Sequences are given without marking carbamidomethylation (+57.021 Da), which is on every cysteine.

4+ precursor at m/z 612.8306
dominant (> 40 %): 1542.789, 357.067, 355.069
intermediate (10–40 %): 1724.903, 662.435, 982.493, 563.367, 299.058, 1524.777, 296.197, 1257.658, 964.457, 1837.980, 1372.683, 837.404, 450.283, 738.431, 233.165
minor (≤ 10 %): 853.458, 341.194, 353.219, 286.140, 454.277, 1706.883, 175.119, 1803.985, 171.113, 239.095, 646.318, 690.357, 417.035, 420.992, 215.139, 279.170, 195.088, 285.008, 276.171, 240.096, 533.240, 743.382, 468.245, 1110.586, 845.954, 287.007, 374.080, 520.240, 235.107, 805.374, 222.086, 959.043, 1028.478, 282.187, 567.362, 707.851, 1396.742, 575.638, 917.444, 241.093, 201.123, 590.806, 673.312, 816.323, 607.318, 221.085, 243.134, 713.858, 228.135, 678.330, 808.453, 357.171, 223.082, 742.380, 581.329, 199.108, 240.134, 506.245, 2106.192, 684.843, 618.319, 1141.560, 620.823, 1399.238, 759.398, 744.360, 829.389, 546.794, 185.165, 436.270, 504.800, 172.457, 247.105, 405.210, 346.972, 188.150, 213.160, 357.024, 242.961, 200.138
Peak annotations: 175.119 (y(1) +R), 450.283 (y(3) +FK), 563.367 (y(4) +I), 282.187 (y(4)++), 662.435 (y(5) +V), 199.108 (b(2) +PT), 533.240 (b(5) +GNY), 646.318 (b(6) +L), 759.398 (b(7) +L), 590.806 (b(11)++), 837.404 (b(15)++), 742.380 (b(7)-NH3), 713.858 (b(13)-H2O++), 171.113 (a(2)), 228.135 (a(3))
Call: PTGNYLLVGHQYTNDIVIFKR
Match confidence: confident, 99%
Modified residues: none; Monoisotopic mass: 2447.2961 Da; Precursor error: -1.2 ppm; Cleavages seen: 10 of 20; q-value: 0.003; Termini: one end was not made by the enzyme

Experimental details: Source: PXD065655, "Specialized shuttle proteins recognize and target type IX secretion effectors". Organism(s): Flavobacterium johnsoniae. Sample conditions: strain: CJ1827 (streptomycin-resistant derivative of ATCC 17061); material: cell lysate; medium: Casitone Yeast Extract (CYE); extract: anti-GFP co-immunoprecipitation after DSSO cross-linking. The proteins were cleaved with trypsin. Instrument of acquisition: Q Exactive Plus. Fragment m/z values are singly charged equivalents where a charge could be assigned, and as recorded otherwise.